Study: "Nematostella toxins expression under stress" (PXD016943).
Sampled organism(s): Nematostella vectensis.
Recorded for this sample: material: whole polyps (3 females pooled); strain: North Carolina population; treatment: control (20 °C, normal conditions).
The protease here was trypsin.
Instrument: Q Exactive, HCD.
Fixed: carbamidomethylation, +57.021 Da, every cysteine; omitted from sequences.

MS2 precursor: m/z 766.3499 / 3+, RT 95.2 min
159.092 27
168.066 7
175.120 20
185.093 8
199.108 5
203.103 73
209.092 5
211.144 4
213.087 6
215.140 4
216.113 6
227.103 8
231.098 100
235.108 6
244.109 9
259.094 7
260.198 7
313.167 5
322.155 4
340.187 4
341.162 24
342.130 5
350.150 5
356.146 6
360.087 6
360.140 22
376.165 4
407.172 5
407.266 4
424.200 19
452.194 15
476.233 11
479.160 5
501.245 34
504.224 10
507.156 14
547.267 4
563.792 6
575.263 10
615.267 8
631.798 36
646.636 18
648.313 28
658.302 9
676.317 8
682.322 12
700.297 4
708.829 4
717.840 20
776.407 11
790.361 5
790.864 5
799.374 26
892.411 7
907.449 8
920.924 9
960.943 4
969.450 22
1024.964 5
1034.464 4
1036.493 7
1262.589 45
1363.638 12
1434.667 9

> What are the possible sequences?
TEEPGWYATPEEMKFPNDR
Certainty: confident

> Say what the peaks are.
159.09 [Imm-W] | 175.12 [y1+] | 199.11 [int(TP)] | 203.10 [a2+] | 209.09 [int(EP-H2O)] | 213.09 [b2-H2O+] | 216.11 [int(GW-CO)] | 227.10 [int(EP)] | 231.10 [b2+] | 235.11 [int(YA)] | 244.11 [int(GW)] | 259.09 [int(EE)] | 322.16 [int(WY-CO)] | 341.16 [int(PGW)] | 342.13 [b3-H2O+] | 350.15 [int(WY)] | 356.15 [int(EEP)] | 360.14 [b3+] | 407.17 [int(GWY)] | 501.25 [y4+] | 504.22 [int(PGWY)] | 575.26 [int(PGWYA)] | 631.80 [y10++] | 646.64 [y16+++] | 648.31 [y5+] | 676.32 [int(PGWYAT)] | 682.32 [y11++] | 700.30 [b6+] | 708.83 [y12-H2O++] | 717.84 [y12++] | 776.41 [y6+] | 790.36 [y13-H2O++] | 790.86 [y13-NH3++] | 799.37 [y13++] | 892.41 [y14++] | 907.45 [y7+] | 920.92 [y15++] | 960.94 [y16-NH3++] | 969.45 [y16++] | 1024.96 [y17-H2O++] | 1036.49 [y8+] | 1262.59 [y10+] | 1363.64 [y11+] | 1434.67 [y12+]